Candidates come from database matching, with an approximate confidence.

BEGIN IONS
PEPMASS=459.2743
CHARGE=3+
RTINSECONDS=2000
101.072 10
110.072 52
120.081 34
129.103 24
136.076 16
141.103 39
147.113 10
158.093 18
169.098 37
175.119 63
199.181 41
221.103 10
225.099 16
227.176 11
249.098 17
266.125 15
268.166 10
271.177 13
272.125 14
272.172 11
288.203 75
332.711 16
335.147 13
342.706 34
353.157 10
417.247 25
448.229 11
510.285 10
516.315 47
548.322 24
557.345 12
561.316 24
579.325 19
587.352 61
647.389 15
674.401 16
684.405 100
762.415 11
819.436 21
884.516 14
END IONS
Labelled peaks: y(1) +R (175.119); y(2) +L (288.203); y(3) +E (417.247); y(4) +V (516.315); y(5) +A (587.352); y(6) +P (684.405); y(6)++ (342.706); y(8) +SI (884.516); b(2) +II (227.176); b(5) +QHS (579.325); y(1)-NH3 (158.093); y(2)-NH3 (271.177); b(5)-H2O (561.316); b(6)-H2O (674.401); a(2) (199.181); internal-PA-CO (141.103); internal-PA (169.098); internal-HS (225.099); internal-QH (266.125); internal-PAV (268.166); internal-QHS-H2O (335.147); internal-QHS (353.157); imm Q (101.072); imm H (110.072)
Candidates:
* IIQHSIPAVELR, 99%
Calculated mass: 1374.7983 Da | Error: +2.0 ppm | Explained intensity: 75% | Bonds covered: 9 of 11 | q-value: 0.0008 | Protein: Transcription initiation factor TFIID subunit 1 (TAF1, P21675) | Organism: Homo sapiens | Observed mass: 1374.801 Da

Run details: Source species: Homo sapiens. Sample details: strain: Flp-In T-REx HEK293; material: cell lysate; genotype: stable expression of EGFP-CALCOCO1; treatment: bait: EGFP-CALCOCO1; extract: GFP immunoprecipitate. Protease used: trypsin. Run on Q Exactive, fragmented with HCD.